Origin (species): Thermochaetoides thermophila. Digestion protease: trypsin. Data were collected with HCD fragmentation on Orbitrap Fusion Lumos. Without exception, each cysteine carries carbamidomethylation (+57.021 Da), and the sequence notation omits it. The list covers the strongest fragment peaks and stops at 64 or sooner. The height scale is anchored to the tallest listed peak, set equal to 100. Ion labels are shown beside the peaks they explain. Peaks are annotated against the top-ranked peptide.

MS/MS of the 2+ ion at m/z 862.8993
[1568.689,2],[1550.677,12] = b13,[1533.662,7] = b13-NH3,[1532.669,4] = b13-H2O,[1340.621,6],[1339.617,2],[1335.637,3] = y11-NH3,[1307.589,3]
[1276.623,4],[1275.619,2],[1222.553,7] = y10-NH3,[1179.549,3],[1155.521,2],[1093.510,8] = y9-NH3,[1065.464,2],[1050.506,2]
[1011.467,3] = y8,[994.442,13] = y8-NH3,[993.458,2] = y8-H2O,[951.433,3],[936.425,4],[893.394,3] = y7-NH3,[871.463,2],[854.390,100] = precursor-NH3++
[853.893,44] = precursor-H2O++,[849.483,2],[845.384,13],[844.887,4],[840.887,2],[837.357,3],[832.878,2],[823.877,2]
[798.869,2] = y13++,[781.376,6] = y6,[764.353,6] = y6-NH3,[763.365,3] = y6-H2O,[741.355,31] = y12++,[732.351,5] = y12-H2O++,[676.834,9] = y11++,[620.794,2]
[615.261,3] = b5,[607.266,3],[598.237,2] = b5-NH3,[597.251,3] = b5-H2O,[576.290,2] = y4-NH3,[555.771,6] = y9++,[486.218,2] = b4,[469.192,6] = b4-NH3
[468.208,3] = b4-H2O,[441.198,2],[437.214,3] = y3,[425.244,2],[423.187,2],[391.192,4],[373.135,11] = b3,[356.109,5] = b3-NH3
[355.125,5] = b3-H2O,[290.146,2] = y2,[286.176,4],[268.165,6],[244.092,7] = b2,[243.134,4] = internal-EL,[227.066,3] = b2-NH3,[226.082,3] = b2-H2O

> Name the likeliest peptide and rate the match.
{"QDELEVTEGMRFDR": "99%"}

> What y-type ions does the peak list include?
y2, y3, y6, y8, y9, y11, y12 and y13.

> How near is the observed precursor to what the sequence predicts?
Using the theoretical m/z of 862.8991, one obtains an error of +0.3 ppm.

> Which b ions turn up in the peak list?
b2, b3, b4, b5 and b13.